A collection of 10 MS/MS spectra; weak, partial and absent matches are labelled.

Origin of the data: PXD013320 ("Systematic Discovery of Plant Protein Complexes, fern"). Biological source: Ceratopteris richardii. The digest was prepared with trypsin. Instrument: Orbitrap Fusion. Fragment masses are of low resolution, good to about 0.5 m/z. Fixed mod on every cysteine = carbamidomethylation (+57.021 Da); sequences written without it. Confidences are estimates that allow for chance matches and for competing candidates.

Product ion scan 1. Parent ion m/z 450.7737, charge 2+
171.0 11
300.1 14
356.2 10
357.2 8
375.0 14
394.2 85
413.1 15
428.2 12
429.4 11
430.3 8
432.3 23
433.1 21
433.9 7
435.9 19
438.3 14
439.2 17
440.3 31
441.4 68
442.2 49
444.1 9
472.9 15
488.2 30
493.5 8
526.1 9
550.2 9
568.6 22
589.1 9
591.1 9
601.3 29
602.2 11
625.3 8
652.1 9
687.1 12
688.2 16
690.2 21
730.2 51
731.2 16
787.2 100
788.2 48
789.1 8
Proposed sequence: IGEILVEK - secure
Fragment annotation: 171.0 b2; 300.1 b3; 375.0 y3; 394.2 y7++; 413.1 b4; 441.4 precursor-H2O++; 488.2 y4; 526.1 b5; 601.3 y5; 602.2 y5 M+1; 625.3 b6; 730.2 y6; 731.2 y6 M+1; 787.2 y7; 788.2 y7 M+1

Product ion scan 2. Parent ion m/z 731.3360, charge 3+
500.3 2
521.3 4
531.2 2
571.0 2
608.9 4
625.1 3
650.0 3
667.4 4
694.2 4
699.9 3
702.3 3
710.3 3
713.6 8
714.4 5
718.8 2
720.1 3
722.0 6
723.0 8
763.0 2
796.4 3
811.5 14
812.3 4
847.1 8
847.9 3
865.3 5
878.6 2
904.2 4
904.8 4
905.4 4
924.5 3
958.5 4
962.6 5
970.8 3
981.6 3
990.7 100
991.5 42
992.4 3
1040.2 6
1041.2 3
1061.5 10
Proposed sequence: IVGDDAPGETWHM(ox)VFSTEGK - probable
Fragment annotation: 500.3 b5; 521.3 y5; 713.6 b13++; 811.5 y14++; 847.1 y15++; 990.7 y18++; 1040.2 y19++

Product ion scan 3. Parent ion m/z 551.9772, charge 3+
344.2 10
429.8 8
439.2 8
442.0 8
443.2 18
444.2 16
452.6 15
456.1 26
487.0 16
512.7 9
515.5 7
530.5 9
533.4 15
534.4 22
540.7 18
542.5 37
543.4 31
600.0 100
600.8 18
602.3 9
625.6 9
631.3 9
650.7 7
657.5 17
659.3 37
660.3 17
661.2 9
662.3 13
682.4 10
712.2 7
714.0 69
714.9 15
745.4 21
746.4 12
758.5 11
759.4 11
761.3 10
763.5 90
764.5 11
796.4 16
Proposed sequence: KVLDPENINENIKK - secure
Fragment annotation: 429.8 y7++; 456.1 b4; 487.0 y8++; 600.0 y10++; 631.3 y5; 657.5 y11++; 682.4 b6; 714.0 y12++; 745.4 y6; 746.4 y6 M+1; 763.5 y13++; 796.4 b7

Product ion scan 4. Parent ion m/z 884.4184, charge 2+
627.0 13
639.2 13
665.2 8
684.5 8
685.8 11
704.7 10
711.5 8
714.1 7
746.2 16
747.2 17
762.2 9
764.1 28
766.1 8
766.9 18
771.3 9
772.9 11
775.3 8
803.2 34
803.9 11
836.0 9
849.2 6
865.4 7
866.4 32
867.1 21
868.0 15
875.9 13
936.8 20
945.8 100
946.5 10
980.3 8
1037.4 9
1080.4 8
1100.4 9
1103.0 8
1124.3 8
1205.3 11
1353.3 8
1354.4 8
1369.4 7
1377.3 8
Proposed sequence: SIDVDNSGTLTM(ox)EELK - probable
Fragment annotation: 665.2 y5; 714.1 b7-NH3; 771.3 b8-NH3; 775.3 y14-H2O++; 1037.4 y9

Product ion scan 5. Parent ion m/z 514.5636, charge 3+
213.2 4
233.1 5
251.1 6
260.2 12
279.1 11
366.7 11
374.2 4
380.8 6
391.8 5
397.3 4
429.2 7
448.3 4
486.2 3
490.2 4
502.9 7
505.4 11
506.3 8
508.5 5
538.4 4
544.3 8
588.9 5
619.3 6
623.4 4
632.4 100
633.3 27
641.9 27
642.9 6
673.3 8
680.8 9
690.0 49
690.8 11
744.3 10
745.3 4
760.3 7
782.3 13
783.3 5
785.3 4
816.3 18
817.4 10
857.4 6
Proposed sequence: YDSTHGVYEDDIK - secure
Fragment annotation: 251.1 a2; 260.2 y2; 279.1 b2; 380.8 b7++; 391.8 y6++; 490.2 y4; 538.4 y9++; 588.9 y10++; 619.3 y5; 632.4 y11++; 641.9 b11++; 680.8 y12-H2O++; 690.0 y12++; 760.3 b7; 782.3 y6; 783.3 y6 M+1

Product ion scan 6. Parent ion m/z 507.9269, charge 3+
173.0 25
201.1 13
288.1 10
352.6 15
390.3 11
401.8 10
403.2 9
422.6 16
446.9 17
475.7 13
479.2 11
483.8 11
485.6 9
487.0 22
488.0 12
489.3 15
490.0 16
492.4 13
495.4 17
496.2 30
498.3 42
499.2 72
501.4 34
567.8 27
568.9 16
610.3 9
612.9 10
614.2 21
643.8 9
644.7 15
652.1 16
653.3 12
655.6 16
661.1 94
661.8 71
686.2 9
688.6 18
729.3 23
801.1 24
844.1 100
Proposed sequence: SIGHHGDSTELIQK - secure
Fragment annotation: 201.1 b2; 352.6 b7++; 446.9 b9++; 479.2 y13+++; 496.2 y9++; 501.4 y4; 567.8 b11++; 661.1 y12++; 688.6 b13++

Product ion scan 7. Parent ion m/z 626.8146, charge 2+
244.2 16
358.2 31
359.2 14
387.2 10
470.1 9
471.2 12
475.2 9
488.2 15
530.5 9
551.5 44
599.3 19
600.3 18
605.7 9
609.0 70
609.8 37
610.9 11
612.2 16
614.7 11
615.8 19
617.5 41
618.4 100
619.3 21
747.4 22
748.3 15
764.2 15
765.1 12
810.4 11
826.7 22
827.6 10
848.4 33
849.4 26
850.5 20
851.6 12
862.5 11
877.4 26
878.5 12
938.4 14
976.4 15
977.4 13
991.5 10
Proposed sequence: EFGATEFINPK - secure
Fragment annotation: 244.2 y2; 358.2 y3; 387.2 b4-H2O; 471.2 y4; 488.2 b5-H2O; 617.5 precursor-H2O++; 747.4 y6; 848.4 y7; 877.4 b8-H2O; 878.5 b8-H2O M+1; 976.4 y9; 991.5 b9-H2O

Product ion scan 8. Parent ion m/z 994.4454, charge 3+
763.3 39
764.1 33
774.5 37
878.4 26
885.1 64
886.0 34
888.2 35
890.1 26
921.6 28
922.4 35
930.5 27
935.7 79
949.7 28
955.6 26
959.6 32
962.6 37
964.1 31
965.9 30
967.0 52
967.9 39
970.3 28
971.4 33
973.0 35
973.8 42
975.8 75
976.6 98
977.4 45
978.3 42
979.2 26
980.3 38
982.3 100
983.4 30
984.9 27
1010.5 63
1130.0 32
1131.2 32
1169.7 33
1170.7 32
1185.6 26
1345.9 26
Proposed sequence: not identified

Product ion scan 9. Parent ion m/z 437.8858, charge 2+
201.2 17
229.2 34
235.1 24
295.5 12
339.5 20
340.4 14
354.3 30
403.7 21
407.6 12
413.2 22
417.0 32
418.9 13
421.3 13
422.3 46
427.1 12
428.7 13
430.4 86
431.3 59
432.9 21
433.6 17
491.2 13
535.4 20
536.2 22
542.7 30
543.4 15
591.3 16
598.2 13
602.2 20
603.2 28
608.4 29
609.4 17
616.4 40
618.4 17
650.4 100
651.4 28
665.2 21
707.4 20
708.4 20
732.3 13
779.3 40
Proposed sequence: no peptide assigned

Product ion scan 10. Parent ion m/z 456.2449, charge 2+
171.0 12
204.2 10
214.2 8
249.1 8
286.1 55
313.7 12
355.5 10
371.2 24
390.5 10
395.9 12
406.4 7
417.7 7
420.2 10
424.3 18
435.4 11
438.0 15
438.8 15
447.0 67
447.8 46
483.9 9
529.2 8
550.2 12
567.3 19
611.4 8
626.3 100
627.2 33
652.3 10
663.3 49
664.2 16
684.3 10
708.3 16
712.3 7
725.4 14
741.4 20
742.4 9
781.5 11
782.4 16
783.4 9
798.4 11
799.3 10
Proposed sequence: LGDPPIDGK - probable
Fragment annotation: 171.0 b2; 204.2 y2; 286.1 b3; 313.7 y6++; 371.2 y7++; 447.0 precursor-H2O++; 529.2 y5; 626.3 y6; 627.2 y6 M+1; 708.3 b7; 741.4 y7; 742.4 y7 M+1; 798.4 y8